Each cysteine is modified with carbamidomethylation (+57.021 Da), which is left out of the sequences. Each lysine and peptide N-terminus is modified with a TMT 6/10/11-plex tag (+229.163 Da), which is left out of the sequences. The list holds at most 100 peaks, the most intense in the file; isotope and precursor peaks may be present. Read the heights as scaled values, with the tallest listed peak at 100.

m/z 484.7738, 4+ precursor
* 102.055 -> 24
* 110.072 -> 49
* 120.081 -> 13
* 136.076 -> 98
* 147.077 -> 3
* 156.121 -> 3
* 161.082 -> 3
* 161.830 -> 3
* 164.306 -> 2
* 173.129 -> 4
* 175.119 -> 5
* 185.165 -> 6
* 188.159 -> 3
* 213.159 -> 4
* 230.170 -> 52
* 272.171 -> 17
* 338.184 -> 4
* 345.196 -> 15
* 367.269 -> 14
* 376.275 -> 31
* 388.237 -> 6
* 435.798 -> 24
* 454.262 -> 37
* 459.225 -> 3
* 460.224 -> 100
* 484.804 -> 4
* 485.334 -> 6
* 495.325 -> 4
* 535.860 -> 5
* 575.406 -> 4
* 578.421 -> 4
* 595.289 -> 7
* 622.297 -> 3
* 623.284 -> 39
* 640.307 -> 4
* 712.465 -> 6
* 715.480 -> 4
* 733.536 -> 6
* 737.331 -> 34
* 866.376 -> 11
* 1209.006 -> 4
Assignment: DDYNETVHKK, confident
Elemental formula: C77[13C]12H141N18[15N]3O26; Explained intensity: 77%; Backbone bonds with an ion: 8 of 9; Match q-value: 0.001; From protein: Serine/threonine-protein kinase TBK1 (TBK1, Q9UHD2); Protein positions: 452-461; Observed mass: 1935.066 Da; Order not shown by the fragments: T6-V7
Peak annotations: 102.06 imm E; 110.07 imm H; 136.08 imm Y; 230.17 whole tag; 338.18 TVH internal; 345.20 b1; 367.27 y2++; 376.28 y1; 435.80 y3++; 460.22 b2; 495.33 HK internal; 535.86 y5++; 595.29 a3; 623.28 b3; 733.54 y2; 737.33 b4; 866.38 b5

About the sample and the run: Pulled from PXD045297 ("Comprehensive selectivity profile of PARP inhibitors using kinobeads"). This one is from Homo sapiens. Digest: trypsin.